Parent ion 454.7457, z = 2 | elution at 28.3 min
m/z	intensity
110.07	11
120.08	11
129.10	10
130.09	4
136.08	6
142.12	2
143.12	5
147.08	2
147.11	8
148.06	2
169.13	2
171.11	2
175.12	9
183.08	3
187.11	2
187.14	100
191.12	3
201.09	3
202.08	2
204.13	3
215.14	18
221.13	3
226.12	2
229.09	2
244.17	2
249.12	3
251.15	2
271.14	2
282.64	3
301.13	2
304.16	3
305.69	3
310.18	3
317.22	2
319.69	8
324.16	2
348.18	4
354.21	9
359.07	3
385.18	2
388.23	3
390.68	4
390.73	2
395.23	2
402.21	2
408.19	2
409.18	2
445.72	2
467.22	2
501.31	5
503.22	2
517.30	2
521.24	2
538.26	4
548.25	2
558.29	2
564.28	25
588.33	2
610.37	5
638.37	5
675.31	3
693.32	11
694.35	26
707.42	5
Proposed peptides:
  TLGVNNYK: strong, 95%
Monoisotopic mass: 907.4763 Da
Error: +0.6 ppm
Matched intensity: 50%
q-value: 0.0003
Taxon: Phaffia rhodozyma
Neutral mass: 907.477 Da
Stretches of unproven order: T1-L2, G3-V4
Annotation:
| m/z | ion |
|---|---|
| 187.14 | a(2) |
| 694.35 | y(6) |
| 215.14 | b(2) |
| 129.10 | y(1)-H2O |
| 147.11 | y(1) |
| 136.08 | Y immonium |
| 143.12 | int. LG-CO |
| 130.09 | y(1)-NH3 |
| 538.26 | y(4) |
| 310.18 | y(2) |
| 229.09 | int. NN |
| 271.14 | int. GVN |
| 385.18 | int. GVNN |
| 171.11 | int. LG |
| 244.17 | a(3) |
| 521.24 | y(4)-NH3 |

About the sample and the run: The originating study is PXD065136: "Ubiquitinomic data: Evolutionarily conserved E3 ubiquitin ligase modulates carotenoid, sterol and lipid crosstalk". Organism: Phaffia rhodozyma. The study asks how the E3 ubiquitin ligase PTR1 regulates carotenoid, sterol and lipid metabolism in the astaxanthin-producing yeast Xanthophyllomyces dendrorhous. Ubiquitinated peptides from wild-type strain CBS 6938 cells were compared with those from a PTR1-disrupted mutant. The sample: strain: CBS 6938; material: cells; time: 12 h culture; extract: K-ε-GG ubiquitin remnant peptide enrichment. Protease used: trypsin. Instrument = Q Exactive HF-X; fragmentation = HCD.